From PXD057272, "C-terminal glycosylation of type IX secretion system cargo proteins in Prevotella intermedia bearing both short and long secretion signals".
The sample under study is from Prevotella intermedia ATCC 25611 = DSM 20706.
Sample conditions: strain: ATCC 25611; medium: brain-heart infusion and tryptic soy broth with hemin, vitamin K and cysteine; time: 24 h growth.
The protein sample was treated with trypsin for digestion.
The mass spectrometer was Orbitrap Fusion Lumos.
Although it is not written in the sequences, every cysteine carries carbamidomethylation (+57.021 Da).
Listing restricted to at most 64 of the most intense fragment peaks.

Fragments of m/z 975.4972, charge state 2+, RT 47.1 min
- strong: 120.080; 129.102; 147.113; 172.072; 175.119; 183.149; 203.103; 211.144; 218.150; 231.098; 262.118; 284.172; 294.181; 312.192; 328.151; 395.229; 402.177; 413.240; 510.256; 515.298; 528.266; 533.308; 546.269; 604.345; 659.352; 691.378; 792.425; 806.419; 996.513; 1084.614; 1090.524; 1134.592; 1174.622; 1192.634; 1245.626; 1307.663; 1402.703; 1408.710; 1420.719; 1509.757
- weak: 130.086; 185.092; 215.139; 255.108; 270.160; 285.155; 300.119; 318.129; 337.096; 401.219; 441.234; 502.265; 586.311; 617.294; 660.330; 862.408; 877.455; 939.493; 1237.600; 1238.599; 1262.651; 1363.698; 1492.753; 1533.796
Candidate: TEPITTDPVGFTSAW[+15.9949]LAK, probability 0.75
Fragment assignments:
147.11,y1
218.15,y2
533.31,y4
604.35,y5
691.38,y6
792.43,y7
939.49,y8
996.51,y9
1192.63,y11
1307.66,y12
1408.71,y13
1509.76,y14
231.10,b2
328.15,b3
441.23,b4
129.10,y1-H2O
130.09,y1-NH3
515.30,y4-H2O
1174.62,y11-H2O
203.10,a2
413.24,a4
294.18,internal-PIT-H2O
300.12,internal-TTD-H2O
312.19,internal-PIT
318.13,internal-TTD
401.22,internal-PVGF
502.27,internal-PVGFT
528.27,internal-PITTD
120.08,F immonium